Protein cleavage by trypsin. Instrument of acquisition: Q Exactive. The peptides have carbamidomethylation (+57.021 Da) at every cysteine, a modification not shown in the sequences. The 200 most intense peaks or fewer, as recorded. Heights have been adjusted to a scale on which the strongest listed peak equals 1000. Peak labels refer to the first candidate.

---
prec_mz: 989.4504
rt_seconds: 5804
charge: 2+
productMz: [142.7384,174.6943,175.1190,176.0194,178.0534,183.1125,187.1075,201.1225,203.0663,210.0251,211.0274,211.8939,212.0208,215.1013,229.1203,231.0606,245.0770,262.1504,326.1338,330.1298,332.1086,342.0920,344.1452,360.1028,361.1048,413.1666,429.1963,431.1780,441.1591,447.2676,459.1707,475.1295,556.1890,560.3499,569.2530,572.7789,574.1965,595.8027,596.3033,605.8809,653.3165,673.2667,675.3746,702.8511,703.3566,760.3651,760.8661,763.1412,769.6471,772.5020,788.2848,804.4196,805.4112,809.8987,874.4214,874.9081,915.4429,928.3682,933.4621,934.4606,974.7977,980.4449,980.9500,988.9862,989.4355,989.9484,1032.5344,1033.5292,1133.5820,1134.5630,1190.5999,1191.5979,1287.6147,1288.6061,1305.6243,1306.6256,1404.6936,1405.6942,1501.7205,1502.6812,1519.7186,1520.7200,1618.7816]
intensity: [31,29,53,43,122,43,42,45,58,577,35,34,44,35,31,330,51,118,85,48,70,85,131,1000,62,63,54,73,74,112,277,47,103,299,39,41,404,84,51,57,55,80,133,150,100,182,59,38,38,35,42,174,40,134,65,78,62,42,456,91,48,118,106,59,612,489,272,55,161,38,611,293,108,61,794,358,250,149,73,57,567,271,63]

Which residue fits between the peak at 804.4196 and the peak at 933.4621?
A difference of 129.0425 is observed; it matches glutamate (E), residue mass 129.0426.

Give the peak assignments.
y1+ 175.1190 | int(TV-H2O) 183.1125 | int(VD-CO) 187.1075 | int(TV) 201.1225 | a2+ 203.0663 | int(VD) 215.1013 | b2+ 231.0606 | int(DE) 245.0770 | y2+ 262.1504 | int(DEV-H2O) 326.1338 | int(DVD) 330.1298 | a3+ 332.1086 | b3-H2O+ 342.0920 | int(DEV) 344.1452 | b3+ 360.1028 | b3+ isotope 361.1048 | int(VDVD) 429.1963 | a4+ 431.1780 | b4-H2O+ 441.1591 | y4+ 447.2676 | b4+ 459.1707 | b5-H2O+ 556.1890 | y5+ 560.3499 | b5+ 574.1965 | y11++ 595.8027 | y11++ isotope 596.3033 | y12++ 653.3165 | b6+ 673.2667 | y6+ 675.3746 | y13++ 702.8511 | y13++ isotope 703.3566 | y14++ 760.3651 | y14++ isotope 760.8661 | y7+ 804.4196 | y15++ 809.8987 | y16++ 874.4214 | y8-H2O+ 915.4429 | y8+ 933.4621 | y8+ isotope 934.4606 | prec-H2O++ 980.4449 | prec-H2O++ isotope 980.9500 | y9+ 1032.5344 | y9+ isotope 1033.5292 | y10+ 1133.5820 | y11+ 1190.5999 | y11+ isotope 1191.5979 | y12-H2O+ 1287.6147 | y12+ 1305.6243 | y12+ isotope 1306.6256 | y13+ 1404.6936 | y13+ isotope 1405.6942 | y14-H2O+ 1501.7205 | y14-NH3+ 1502.6812 | y14+ 1519.7186 | y14+ isotope 1520.7200 | y15+ 1618.7816

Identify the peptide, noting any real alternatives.
DDEVDVDGTVEEDLGKSR
Certainty: secure, 99%

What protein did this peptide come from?
Endoplasmin (HSP90B1, P14625, Homo sapiens), residues 22 to 39; number of other genes with the same peptide: 1.